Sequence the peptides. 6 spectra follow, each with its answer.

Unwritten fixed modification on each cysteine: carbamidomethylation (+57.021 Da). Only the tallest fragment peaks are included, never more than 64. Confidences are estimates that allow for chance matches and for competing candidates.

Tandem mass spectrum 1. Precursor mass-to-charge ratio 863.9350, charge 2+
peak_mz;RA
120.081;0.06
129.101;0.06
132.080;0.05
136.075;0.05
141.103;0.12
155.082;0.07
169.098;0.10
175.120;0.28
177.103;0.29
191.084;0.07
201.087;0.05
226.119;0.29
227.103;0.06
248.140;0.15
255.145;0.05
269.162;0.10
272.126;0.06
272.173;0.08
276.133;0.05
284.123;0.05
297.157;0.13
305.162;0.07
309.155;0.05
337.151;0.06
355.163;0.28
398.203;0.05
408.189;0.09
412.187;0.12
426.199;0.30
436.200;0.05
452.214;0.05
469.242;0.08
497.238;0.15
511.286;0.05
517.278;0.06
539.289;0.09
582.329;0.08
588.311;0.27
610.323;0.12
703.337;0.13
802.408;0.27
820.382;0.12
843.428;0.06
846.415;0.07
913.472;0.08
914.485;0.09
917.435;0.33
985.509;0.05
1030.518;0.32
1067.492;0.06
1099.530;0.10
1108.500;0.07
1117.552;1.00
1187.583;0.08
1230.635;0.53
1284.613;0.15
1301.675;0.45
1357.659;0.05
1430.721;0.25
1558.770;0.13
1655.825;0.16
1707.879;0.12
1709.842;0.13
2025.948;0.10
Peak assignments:
175.120: y1+ +R
272.173: y2+ +P
517.278: y5+ +SSA
588.311: y6+ +A
703.337: y7+ +D
802.408: y8+ +V
917.435: y9+ +D
1030.518: y10+ +L
1117.552: y11+ +S
1230.635: y12+ +L
1301.675: y13+ +A
1430.721: y14+ +E
1558.770: y16+ +GA
1655.825: y17+ +P
169.098: b2+ +AP
226.119: b3+ +G
297.157: b4+ +A
426.199: b5+ +E
497.238: b6+ +A
610.323: b7+ +L
255.145: y2-NH3+
408.189: b5-H2O+
141.103: a2+
269.162: a4+
398.203: a5+
469.242: a6+
582.329: a7+
155.082: internal PG
201.087: internal AE
272.126: internal AEA
355.163: internal PGAE
Suggested sequence: APGAEALSLDVDASSAPR
Confidence in the match: 0.99
Monoisotopic mass: 1725.8533 Da; Precursor neutral mass: 1725.855 Da

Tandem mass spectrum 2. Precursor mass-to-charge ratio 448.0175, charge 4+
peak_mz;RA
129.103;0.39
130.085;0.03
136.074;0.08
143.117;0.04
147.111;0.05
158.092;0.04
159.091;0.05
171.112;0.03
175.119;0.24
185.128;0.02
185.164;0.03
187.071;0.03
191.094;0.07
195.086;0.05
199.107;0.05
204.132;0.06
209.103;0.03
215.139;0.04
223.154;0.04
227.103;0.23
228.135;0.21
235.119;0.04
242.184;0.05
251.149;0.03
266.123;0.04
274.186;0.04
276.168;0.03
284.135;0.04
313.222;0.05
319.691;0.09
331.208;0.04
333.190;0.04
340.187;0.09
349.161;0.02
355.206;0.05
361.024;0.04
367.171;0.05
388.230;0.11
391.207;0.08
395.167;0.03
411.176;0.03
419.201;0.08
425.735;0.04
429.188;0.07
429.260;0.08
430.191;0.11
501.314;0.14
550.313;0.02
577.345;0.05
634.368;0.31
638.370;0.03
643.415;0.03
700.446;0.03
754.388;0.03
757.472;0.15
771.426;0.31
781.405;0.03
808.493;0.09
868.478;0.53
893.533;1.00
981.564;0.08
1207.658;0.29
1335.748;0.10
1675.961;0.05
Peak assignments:
175.119: y1+ +R
274.186: y2+ +V
331.208: y3+ +G
577.345: y5+ +FV
634.368: y6+ +G
771.426: y7+ +H
868.478: y8+ +P
981.564: y9+ +L
1207.658: y11+ +PE
1335.748: y12+ +K
1675.961: y16+
171.112: b2+ +IG
228.135: b3+ +G
808.493: b8+
158.092: y1-NH3+
143.117: a2+
195.086: internal HG
199.107: internal PE-CO
227.103: internal PE
235.119: internal PH
242.184: internal LK
340.187: internal PEL
Suggested sequence: IGGLLKPELPHGFVGVR
Confidence in the match: 0.99
Monoisotopic mass: 1788.0410 Da; Precursor neutral mass: 1788.041 Da

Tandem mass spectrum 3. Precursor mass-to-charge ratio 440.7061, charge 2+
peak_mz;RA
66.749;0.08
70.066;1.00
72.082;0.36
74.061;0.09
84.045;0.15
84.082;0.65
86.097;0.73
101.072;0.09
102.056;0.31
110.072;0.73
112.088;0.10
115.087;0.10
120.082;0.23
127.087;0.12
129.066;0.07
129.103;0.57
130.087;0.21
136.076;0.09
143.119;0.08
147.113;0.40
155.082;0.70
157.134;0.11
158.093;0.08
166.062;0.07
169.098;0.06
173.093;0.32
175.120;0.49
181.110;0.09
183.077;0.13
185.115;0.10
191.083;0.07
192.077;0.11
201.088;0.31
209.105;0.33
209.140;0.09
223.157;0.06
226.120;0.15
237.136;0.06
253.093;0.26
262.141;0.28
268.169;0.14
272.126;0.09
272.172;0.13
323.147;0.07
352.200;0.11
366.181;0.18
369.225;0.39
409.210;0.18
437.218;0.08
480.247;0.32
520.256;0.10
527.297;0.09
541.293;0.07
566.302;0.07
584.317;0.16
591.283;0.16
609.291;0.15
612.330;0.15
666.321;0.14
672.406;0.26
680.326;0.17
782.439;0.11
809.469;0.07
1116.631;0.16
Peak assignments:
147.113: y1+ +K
262.141: y2+ +D
409.210: y3+ +F
480.247: y4+ +A
609.291: y5+ +E
680.326: y6+ +A
201.088: b2+ +EA
272.126: b3+ +A
129.103: y1-H2O+
130.087: y1-NH3+
591.283: y5-H2O+
183.077: b2-H2O+
102.056: a1+
173.093: a2+
84.045: immonium E-H2O
84.082: immonium K-NH3
120.082: immonium F
Suggested sequence: EAAEAFDK
Confidence in the match: 0.99
Monoisotopic mass: 879.3974 Da; Precursor neutral mass: 879.398 Da

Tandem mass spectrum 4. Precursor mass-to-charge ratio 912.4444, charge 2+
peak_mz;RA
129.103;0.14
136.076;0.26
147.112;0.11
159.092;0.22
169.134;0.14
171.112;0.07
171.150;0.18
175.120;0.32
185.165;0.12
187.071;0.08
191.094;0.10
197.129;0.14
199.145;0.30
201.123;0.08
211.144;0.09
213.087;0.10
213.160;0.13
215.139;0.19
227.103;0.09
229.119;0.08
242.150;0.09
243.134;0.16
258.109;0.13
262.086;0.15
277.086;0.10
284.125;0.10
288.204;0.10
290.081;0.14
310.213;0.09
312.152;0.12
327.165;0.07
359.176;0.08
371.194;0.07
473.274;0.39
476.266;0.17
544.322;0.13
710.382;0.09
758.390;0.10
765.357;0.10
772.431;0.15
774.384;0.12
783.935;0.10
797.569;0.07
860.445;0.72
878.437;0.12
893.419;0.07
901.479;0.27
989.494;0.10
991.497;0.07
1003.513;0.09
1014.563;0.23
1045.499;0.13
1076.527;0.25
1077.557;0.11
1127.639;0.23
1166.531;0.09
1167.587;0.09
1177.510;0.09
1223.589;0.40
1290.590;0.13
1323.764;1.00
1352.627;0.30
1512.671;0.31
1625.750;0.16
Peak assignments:
175.120: y1+ +R
476.266: y4+ +GPF
860.445: y7+ +PTW
989.494: y8+ +E
1076.527: y9+ +S
1223.589: y10+ +F
1352.627: y11+ +E
1512.671: y12+ +C
1625.750: y13+ +I
199.145: b2+ +VV
171.150: a2+
159.092: immonium W
Suggested sequence: VVICEFSEPTWGPFR
Confidence in the match: 0.99
Monoisotopic mass: 1822.8712 Da; Precursor neutral mass: 1822.874 Da

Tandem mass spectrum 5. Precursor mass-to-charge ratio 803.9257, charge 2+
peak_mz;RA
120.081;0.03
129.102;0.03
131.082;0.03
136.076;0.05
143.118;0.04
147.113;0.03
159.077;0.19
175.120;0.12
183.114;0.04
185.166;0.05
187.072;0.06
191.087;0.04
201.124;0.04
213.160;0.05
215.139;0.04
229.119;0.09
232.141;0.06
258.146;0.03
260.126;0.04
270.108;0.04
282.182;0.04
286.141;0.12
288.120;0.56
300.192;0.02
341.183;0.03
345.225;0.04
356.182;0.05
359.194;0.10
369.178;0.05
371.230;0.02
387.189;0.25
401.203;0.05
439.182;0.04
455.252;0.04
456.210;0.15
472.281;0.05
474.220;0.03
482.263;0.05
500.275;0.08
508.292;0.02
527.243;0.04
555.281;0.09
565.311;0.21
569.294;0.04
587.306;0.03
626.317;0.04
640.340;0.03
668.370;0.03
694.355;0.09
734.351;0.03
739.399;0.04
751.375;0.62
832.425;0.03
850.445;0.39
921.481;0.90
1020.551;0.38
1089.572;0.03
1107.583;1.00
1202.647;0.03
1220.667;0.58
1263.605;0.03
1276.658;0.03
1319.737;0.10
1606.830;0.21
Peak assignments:
175.120: y1+ +R
232.141: y2+ +G
345.225: y3+ +L
508.292: y4+ +Y
565.311: y5+ +G
694.355: y6+ +E
751.375: y7+ +G
850.445: y8+ +V
921.481: y9+ +A
1020.551: y10+ +V
1107.583: y11+ +S
1220.667: y12+ +L
1319.737: y13+ +V
159.077: b2+ +TG
288.120: b3+ +E
387.189: b4+ +V
500.275: b5+ +L
587.306: b6+ +S
734.351: y7-NH3+
1089.572: y11-H2O+
1202.647: y12-H2O+
270.108: b3-H2O+
369.178: b4-H2O+
482.263: b5-H2O+
569.294: b6-H2O+
668.370: b7-H2O+
739.399: b8-H2O+
131.082: a2+
260.126: a3+
359.194: a4+
472.281: a5+
183.114: internal LS-H2O
185.166: internal VL-CO
187.072: internal GE
201.124: internal LS
213.160: internal VL
229.119: internal EV
258.146: internal SVA
282.182: internal VLS-H2O
286.141: internal GEV
300.192: internal VLS
371.230: internal LSVA
136.076: immonium Y
Suggested sequence: TGEVLSVAVGEGYLGR
Confidence in the match: 0.99
Monoisotopic mass: 1605.8362 Da; Precursor neutral mass: 1605.837 Da

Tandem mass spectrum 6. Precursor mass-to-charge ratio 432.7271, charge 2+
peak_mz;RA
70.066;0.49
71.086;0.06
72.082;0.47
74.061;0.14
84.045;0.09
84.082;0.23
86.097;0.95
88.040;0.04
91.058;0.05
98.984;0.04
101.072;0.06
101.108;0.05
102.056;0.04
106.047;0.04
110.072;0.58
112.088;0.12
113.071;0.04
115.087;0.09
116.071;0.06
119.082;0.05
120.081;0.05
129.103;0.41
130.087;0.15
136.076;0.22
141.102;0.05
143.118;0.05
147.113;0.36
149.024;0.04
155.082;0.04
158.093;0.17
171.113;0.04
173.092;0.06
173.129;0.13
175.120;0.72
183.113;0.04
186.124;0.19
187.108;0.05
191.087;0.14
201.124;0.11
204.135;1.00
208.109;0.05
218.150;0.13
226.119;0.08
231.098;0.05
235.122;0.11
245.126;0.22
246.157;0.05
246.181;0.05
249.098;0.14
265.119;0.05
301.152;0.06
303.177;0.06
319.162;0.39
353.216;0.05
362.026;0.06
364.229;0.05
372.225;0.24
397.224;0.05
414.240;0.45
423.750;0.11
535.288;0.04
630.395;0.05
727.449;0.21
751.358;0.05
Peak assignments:
147.113: y1+ +K
218.150: y2+ +A
372.225: y4+ +PG
535.288: y5+ +Y
751.358: y7+ +SE
201.124: b2+ +LS
129.103: y1-H2O+
130.087: y1-NH3+
183.113: b2-H2O+
173.129: a2+
226.119: internal PGA
70.066: immonium P
84.045: immonium E-H2O
84.082: immonium K-NH3
86.097: immonium L/I
101.108: immonium K
102.056: immonium E
136.076: immonium Y
Suggested sequence: LSEYPGAK
Confidence in the match: 0.99
Monoisotopic mass: 863.4389 Da; Precursor neutral mass: 863.440 Da

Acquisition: The sample is from Streptomyces rimosus subsp. rimosus. The peptides come from proteins digested with trypsin. Tandem mass spectra were obtained on Q Exactive HF. Processing: isotope clusters collapsed and converted to charge 1; other peaks left as measured.